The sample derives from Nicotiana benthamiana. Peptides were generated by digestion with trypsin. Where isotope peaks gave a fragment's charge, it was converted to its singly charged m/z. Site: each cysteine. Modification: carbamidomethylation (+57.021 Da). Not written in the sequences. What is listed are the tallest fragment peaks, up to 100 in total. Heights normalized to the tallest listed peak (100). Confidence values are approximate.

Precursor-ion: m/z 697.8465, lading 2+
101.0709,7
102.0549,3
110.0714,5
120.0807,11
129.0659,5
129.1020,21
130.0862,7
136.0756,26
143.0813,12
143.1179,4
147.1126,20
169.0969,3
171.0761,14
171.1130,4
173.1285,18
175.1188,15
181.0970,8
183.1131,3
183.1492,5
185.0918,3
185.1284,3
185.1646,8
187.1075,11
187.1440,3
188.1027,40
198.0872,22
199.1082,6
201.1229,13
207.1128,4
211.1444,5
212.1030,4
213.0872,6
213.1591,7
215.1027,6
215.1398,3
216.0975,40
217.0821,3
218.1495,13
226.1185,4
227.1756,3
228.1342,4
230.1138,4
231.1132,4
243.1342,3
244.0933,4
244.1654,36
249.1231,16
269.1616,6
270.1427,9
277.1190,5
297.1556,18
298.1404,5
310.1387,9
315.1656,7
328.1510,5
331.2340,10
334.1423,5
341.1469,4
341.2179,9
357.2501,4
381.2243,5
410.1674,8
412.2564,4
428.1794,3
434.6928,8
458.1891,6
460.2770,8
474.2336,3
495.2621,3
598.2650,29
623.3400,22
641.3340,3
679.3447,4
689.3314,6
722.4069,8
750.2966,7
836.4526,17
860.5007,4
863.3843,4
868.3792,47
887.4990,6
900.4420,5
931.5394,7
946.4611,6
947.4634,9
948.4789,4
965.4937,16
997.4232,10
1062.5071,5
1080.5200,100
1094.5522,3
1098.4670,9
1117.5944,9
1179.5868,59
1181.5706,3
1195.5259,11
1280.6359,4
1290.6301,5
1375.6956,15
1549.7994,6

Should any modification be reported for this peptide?
The answer is no.

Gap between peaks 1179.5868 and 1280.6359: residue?
Difference 101.0491, in line with threonine (T) (residue mass 101.0477).

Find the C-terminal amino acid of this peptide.
K = lysine.

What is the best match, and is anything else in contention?
#1 NTVDENVYEIAK (confidence 0.99)

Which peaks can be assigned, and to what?
immonium E (102.0549) | y1-18 (129.1020) | y1-17 (130.0862) | immonium Y (136.0756) | y1 (147.1126) | internal IA (185.1284) | internal VD-28 (187.1075) | a2 (188.1027) | b2-18 (198.0872) | y2-17 (201.1229) | internal VD (215.1027) | internal EI-28 (215.1398) | b2 (216.0975) | y2 (218.1495) | internal EI (243.1342) | internal EN (244.0933) | b3-18 (297.1556) | b3-17 (298.1404) | b3 (315.1656) | y3 (331.2340) | internal VDEN (458.1891) | y4 (460.2770) | y5 (623.3400) | precursor-17^2 (689.3314) | y6 (722.4069) | y7 (836.4526) | y8 (965.4937) | y9-18 (1062.5071) | y9 (1080.5200) | y10 (1179.5868) | y11 (1280.6359)

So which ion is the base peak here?
The peak at m/z 1080.5200 is y9: the last 9 residues (DENVYEIAK), charge 1+.

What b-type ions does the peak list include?
b2 and b3.